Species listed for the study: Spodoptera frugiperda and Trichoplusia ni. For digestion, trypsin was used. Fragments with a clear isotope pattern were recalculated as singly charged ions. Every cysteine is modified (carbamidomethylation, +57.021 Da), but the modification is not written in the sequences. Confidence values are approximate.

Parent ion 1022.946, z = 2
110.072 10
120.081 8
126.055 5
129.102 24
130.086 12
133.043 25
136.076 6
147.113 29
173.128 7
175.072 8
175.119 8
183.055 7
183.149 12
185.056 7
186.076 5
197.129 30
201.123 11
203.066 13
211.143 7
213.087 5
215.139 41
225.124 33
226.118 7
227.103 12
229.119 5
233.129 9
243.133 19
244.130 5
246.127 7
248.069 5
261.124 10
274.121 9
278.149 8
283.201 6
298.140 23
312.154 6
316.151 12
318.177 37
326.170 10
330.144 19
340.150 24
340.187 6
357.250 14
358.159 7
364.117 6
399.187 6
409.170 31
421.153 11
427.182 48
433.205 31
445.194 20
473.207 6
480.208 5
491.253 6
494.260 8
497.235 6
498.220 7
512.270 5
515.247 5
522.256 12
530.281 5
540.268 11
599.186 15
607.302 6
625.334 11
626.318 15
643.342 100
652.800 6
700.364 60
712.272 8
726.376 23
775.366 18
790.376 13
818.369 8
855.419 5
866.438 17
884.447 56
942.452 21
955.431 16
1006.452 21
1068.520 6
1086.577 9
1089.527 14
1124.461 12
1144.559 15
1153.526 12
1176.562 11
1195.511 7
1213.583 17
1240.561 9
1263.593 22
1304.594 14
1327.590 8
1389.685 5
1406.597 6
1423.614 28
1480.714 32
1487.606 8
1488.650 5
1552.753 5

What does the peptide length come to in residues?
Peptide length = 18 residues.

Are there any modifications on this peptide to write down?
Yes, the peptide bears oxidation on M12.

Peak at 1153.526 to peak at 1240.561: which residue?
The gap amounts to 87.035; the matching residue is serine (S) at residue mass 87.032.

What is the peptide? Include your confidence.
EIDSLCSSFSEM(ox)PLDGNK - 0.99

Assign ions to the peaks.
120.081,imm(F)
129.102,y1-H2O
130.086,y1-NH3
133.043,imm(C(cam))
147.113,y1
215.139,a2
225.124,b2-H2O
243.133,b2
244.130,y2-NH3
298.140,internal IDS-H2O
316.151,internal IDS
318.177,y3
326.170,internal PLD
340.150,b3-H2O
358.159,b3
364.117,internal SEM(ox)
409.170,internal SSFS
427.182,b4-H2O
433.205,y4
445.194,b4
473.207,internal M(ox)PLD
497.235,internal PLDGN
540.268,b5-H2O
625.334,y6-H2O
626.318,y6-NH3
643.342,y6
726.376,y7-CH4SO
790.376,y7
855.419,y8-CH4SO
942.452,y9-CH4SO
1006.452,y9
1089.527,y10-CH4SO
1153.526,y10
1176.562,y11-CH4SO
1240.561,y11
1263.593,y12-CH4SO
1327.590,y12
1423.614,y13-CH4SO
1487.606,y13

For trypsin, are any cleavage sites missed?
No missed sites.

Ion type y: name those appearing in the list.
y1, y3, y4, y6, y7, y9, y10, y11, y12 and y13.

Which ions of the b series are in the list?
b2, b3 and b4.

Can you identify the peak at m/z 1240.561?
The signal at m/z 1240.561 corresponds to y11, namely the last 11 residues (SFSEMPLDGNK), charge 1+.